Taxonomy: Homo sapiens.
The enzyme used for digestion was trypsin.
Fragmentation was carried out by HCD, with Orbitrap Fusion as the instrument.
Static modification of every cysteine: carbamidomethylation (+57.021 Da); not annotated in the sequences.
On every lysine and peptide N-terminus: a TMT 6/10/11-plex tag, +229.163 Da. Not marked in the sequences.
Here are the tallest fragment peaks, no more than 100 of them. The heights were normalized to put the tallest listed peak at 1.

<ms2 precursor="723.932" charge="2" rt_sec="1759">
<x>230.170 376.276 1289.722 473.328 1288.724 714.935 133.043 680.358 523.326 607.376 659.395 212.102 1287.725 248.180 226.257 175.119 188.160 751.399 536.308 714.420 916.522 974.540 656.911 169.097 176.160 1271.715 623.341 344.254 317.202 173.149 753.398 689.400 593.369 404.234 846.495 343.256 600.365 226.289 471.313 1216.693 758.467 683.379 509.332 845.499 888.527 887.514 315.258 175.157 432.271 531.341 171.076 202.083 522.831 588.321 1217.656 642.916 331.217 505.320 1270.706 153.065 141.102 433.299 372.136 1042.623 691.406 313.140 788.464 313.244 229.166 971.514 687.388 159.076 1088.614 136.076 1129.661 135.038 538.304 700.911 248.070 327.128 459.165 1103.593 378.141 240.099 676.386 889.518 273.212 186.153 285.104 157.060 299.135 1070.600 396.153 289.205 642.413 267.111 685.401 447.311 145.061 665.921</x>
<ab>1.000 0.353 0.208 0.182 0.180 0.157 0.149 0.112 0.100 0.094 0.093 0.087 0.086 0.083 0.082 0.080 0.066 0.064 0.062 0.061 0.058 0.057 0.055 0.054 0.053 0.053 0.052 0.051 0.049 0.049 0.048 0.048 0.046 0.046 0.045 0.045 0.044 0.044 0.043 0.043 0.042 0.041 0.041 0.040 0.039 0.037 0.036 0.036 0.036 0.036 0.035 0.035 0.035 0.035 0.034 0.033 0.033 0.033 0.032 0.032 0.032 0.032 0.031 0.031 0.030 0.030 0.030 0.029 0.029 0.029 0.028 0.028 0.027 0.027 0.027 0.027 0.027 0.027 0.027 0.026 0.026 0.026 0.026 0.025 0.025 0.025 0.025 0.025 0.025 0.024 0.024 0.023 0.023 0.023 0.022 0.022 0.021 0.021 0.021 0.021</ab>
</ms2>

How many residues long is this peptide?
A total of 9 residues.

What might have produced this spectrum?
TTVQVSEPK [99%]

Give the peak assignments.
[(230.170, "cleaved tag"), (331.217, "b1"), (376.276, "y1"), (432.271, "b2"), (473.328, "y2"), (531.341, "b3"), (659.395, "b4"), (689.400, "y4"), (714.935, "precursor-H2O 2+"), (758.467, "b5"), (788.464, "y5"), (845.499, "b6"), (916.522, "y6"), (974.540, "b7")]